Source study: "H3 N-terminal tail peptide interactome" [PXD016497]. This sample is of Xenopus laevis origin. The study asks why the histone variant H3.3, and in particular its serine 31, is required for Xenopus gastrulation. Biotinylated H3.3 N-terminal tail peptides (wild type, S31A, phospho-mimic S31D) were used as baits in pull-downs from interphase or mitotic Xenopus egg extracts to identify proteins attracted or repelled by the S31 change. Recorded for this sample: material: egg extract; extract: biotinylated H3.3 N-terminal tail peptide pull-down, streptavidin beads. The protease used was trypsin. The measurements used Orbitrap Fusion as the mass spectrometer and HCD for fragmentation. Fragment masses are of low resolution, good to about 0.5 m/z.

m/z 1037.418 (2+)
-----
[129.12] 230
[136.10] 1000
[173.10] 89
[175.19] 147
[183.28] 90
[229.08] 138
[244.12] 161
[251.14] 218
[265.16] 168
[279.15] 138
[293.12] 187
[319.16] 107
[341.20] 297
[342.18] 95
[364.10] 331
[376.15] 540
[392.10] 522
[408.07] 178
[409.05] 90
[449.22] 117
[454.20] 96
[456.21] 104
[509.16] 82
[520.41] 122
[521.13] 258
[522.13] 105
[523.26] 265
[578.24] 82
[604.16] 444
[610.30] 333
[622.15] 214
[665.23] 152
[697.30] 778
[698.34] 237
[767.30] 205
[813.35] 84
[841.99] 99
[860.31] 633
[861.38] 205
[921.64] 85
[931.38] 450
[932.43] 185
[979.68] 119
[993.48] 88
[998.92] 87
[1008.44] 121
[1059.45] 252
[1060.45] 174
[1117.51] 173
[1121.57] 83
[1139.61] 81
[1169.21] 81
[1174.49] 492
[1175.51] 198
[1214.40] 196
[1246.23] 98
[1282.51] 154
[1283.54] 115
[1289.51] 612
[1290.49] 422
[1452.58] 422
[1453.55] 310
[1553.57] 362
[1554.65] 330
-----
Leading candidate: (+42.01)-ADYETYDDQAYSSFGGSR - very strong
Mods: acetylation on the N-terminus | Molecular formula: C89H120N22O36 | Calculated mass: 2072.8236 Da | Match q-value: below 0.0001 | Source protein: Eukaryotic translation initiation factor 4H (eif4h.S, Q6PAA5) | Residues: 2-19 | Observed mass: 2072.821 Da | Order taken from the database: A1-D2, G16-S17
Marked peaks: imm. Y 136.10; y7 697.30; y8 860.31; y12 1289.51; y4 376.15; b3 392.10; y11 1174.49; y9 931.38; b5-H2O 604.16; y13 1452.58; y12 iso1 1290.49; y14 1553.57; y6 610.30; a3 364.10; y14 iso1 1554.65; y13 iso1 1453.55; y5 523.26; b4 521.13; y10 1059.45; y7 iso1 698.34; b5 622.15; b6-H2O 767.30; y8 iso1 861.38; y11 iso1 1175.51; b10 1214.40; y9 iso1 932.43; y10 iso1 1060.45; y2-H2O 244.12; y1 175.19; b2 229.08; y3 319.16; b4 iso1 522.13; y15²⁺ 841.99